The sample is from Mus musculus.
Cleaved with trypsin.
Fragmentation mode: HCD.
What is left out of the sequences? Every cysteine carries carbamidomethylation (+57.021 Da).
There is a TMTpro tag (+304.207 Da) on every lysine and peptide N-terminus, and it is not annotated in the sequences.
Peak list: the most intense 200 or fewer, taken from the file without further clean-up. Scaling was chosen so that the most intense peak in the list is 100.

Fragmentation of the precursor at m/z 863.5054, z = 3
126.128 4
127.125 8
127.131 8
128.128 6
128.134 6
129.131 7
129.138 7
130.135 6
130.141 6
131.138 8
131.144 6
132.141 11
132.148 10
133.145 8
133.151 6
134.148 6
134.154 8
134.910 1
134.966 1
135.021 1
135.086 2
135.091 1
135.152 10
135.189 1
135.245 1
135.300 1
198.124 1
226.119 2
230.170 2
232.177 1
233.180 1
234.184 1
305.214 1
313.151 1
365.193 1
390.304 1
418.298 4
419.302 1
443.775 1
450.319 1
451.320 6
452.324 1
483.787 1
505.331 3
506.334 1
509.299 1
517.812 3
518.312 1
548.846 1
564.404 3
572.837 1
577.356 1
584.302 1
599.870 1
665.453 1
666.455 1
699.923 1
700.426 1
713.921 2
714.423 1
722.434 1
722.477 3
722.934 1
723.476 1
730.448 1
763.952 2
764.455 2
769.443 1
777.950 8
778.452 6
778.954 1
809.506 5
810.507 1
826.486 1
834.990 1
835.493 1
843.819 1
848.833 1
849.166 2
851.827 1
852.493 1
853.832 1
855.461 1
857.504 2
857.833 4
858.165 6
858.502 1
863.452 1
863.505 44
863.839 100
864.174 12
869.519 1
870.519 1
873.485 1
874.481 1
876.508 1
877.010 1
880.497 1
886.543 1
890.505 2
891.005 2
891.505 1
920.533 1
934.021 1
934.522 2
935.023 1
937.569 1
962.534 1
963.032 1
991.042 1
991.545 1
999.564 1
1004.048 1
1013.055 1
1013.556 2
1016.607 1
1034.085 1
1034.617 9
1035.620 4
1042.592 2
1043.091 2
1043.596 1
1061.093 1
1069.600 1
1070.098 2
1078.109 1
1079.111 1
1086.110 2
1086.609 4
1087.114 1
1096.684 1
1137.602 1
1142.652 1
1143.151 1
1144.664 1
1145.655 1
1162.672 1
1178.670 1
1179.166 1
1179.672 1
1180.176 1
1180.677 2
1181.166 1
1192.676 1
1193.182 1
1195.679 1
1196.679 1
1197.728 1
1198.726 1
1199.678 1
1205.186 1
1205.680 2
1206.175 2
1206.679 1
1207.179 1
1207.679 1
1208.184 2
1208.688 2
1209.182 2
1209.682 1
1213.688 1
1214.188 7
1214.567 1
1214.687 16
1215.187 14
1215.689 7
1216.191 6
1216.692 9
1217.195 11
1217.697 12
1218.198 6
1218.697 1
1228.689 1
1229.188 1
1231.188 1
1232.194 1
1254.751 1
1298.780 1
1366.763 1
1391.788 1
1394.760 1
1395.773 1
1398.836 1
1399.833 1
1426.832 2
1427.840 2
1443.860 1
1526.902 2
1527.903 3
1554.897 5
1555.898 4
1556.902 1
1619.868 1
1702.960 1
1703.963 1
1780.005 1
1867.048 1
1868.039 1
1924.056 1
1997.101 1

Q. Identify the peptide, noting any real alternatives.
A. LSPQRPLTTQQPQSGTLK (confidence 99%)

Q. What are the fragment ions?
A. 863.84 prec^3 13C; 863.51 prec^3; 864.17 prec^3 13C2; 132.14 reporter ion; 132.15 reporter ion; 135.15 reporter ion; 1034.62 y7; 133.15 reporter ion; 127.13 reporter ion; 134.15 reporter ion; 127.13 reporter ion; 131.14 reporter ion; 777.95 b11^2; 129.13 reporter ion; 129.14 reporter ion; 131.14 reporter ion; 778.45 b11^2 13C; 130.14 reporter ion; 133.15 reporter ion; 128.13 reporter ion; 130.14 reporter ion; 128.13 reporter ion; 858.17 prec-17^3 13C; 451.32 y1; 134.15 reporter ion; 1554.90 b11; 809.51 y5; 1555.90 b11 13C; 857.83 prec-17^3; 126.13 reporter ion; 418.30 b1; 1035.62 y7 13C; 1086.61 y17^2 13C; 517.81 y7^2; 505.33 b2; 722.48 y4; 1527.90 a11 13C; 564.40 y2; 1043.09 y16^2 13C; 1086.11 y17^2; 1526.90 a11; 891.01 b13^2 13C; 713.92 b10^2; 1013.56 b16^2 13C; 857.50 prec-18^3; 226.12 internal-PQ; 1427.84 b10 13C; 1426.83 b10; 1042.59 y16^2; 934.52 b14^2 13C; 890.51 b13^2; 810.51 y5 13C; 518.31 y7^2 13C; 305.21 cleaved tag; 869.52 b5-17; 714.42 b10^2 13C; 665.45 y3; 934.02 b14^2; 390.30 a1; 886.54 b5; 723.48 y4 13C; 1398.84 a10; 1013.06 b16^2; 572.84 y8-18^2; 443.78 b5^2; 506.33 b2 13C; 778.95 b11^2 13C2; 1556.90 b11 13C2; 1702.96 y13; 920.53 y6-17; 1703.96 y13 13C; 891.51 b13^2 13C2; 452.32 y1 13C; 1924.06 b15; 1016.61 y7-18; 1043.60 y16^2 13C2; 963.03 b15^2 13C; 858.50 prec-17^3 13C2; 935.02 b14^2 13C2; 1069.60 b17^2; 730.45 b4; 1096.68 b7; 870.52 b5-17 13C; 962.53 b15^2; 1298.78 b9; 1004.05 b16-18^2; 937.57 y6; 1780.01 b13; 419.30 b1 13C; 1061.09 b17-17^2; 198.12 internal-PQ-28; 1145.66 y8-17; 483.79 b6-17^2; 1162.67 y8; 313.15 internal-SPQ; 1034.09 y16-17^2; 1867.05 b14; 1198.73 b8 13C; 548.85 b7^2; 1197.73 b8; 666.46 y3 13C; 584.30 internal-PQSGTL; 1868.04 b14 13C; 509.30 y7-17^2; 769.44 b11-17^2; 1087.11 y17^2 13C2; 1391.79 y10; 1399.83 a10 13C; 1144.66 y8-18

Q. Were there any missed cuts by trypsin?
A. None present.